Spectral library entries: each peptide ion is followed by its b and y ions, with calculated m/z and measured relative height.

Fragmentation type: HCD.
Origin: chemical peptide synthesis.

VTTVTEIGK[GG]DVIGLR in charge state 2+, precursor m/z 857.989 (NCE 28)
175.119 120 y1
201.123 110 b2
288.203 40 y2
302.171 90 b3
345.224 290 y3
401.239 120 b4
458.309 110 y4
502.287 70 b5
542.827 30 y9 2+
557.377 70 y5
631.330 130 b6
657.872 150 y11 2+
672.404 200 y6
707.407 130 y12 2+
744.414 90 b7
757.930 240 y13 2+
808.454 80 y14 2+
914.542 140 y7
971.563 999 y8
1043.573 60 b9
1084.647 529 y9
1158.600 40 b10
1213.690 370 y10
1314.738 669 y11
1370.753 80 b12
1413.806 70 y12
1514.854 50 y13

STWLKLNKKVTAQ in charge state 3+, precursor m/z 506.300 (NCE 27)
147.076 380 y1
189.087 500 b2
218.114 70 y2
319.161 30 y3
375.166 50 b3
394.735 20 y7 2+
418.230 10 y4
451.277 30 y8 2+
488.250 20 b4
515.324 160 y9 2+
546.325 40 y5
550.335 10 b9 2+
571.866 340 y10 2+
599.869 20 b10 2+
650.393 30 b11 2+
664.906 999 y11 2+
674.420 10 y6
685.911 180 b12 2+
715.430 60 y12 2+
788.462 20 y7
901.547 30 y8
1029.641 20 y9

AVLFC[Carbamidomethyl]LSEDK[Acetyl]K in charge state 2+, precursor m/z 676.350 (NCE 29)
147.113 60 y1
171.113 609 b2
284.197 509 b3
317.218 280 y2
431.265 60 b4
432.245 140 y3
461.221 150 y7 2+
534.755 190 y8 2+
561.288 130 y4
591.296 160 b5
640.831 10 y10 2+
648.320 579 y5
704.380 20 b6
761.404 539 y6
921.435 999 y7
1035.482 20 b9
1068.503 929 y8
1181.587 440 y9

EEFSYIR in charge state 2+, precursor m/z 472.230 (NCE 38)
175.119 490 y1
259.092 90 b2
288.203 330 y2
451.266 410 y3
538.298 999 y4
685.367 719 y5
814.409 70 y6

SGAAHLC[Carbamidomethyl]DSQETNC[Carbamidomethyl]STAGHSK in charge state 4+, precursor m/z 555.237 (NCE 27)
145.061 592 b2
147.113 111 y1
216.098 296 b3
234.145 222 y2
300.659 74 y6 2+
344.175 37 y7 2+
349.158 111 b7 2+
371.204 37 y3
406.671 370 b8 2+
424.194 481 b5
428.225 333 y4
450.187 333 b9 2+
481.211 333 y9 2+
499.262 518 y5
514.217 370 b10 2+
531.735 555 y10 2+
537.278 185 b6
561.223 37 y15 3+
578.738 592 b11 2+
596.257 777 y11 2+
600.310 888 y6
629.262 148 b12 2+
644.604 111 y17 3+
660.286 333 y12 2+
662.267 111 b19 3+
668.283 555 y18 3+
686.283 444 b13 2+
687.342 999 y7
691.962 740 y19 3+
697.309 185 b7
703.802 148 y13 2+
710.969 999 y20 3+
761.315 111 y14 2+
766.299 111 b14 2+
812.336 481 b8
841.331 111 y15 2+
847.373 555 y8
897.873 37 y16 2+
899.368 296 b9
961.416 333 y9
1027.426 148 b10
1062.463 185 y10
1156.469 111 b11

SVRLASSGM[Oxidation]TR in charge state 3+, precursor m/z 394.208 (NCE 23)
172.108 40 b3 2+
175.119 80 y1
187.108 100 b2
212.105 50 y3 2+
228.650 70 b4 2+
240.615 100 y4 2+
264.169 300 b5 2+
276.167 250 y2
284.131 350 y5 2+
307.685 130 b6 2+
327.647 220 y6 2+
343.209 130 b3
351.201 20 b7 2+
379.711 20 b8 2+
423.202 310 y3
456.293 290 b4
480.223 999 y4
497.759 709 y9 2+
527.330 919 b5
547.293 140 y10 2+
567.255 739 y5
614.362 460 b6
654.288 519 y6
701.394 90 b7
725.325 40 y7
758.416 90 b8

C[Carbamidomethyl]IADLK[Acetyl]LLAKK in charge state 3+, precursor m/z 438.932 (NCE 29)
147.113 370 y1
274.122 320 b2
275.208 90 y2
345.159 60 b3
346.245 290 y3
371.763 130 y6 2+
428.305 370 y7 2+
459.329 390 y4
460.186 280 b4
485.818 280 y8 2+
521.337 999 y9 2+
572.413 470 y5
573.270 170 b5
577.879 150 y10 2+
742.519 170 y6

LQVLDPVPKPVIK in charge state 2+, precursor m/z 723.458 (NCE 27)
147.113 160 y1
242.150 999 b2
341.218 639 b3
439.297 80 y8 2+
454.302 120 b4
456.318 120 y4
569.329 280 b5
602.887 200 y11 2+
666.916 40 y12 2+
681.466 320 y6
765.451 80 b7
877.587 959 y8
992.614 360 y9
1105.698 280 y10
1204.766 240 y11
1299.803 40 b12

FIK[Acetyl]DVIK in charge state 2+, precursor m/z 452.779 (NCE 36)
147.113 559 y1
260.197 270 y2
261.160 90 b2
322.703 10 y5 2+
359.265 230 y3
379.245 70 y6 2+
431.265 150 b3
474.292 240 y4
546.292 280 b4
644.398 999 y5
757.482 320 y6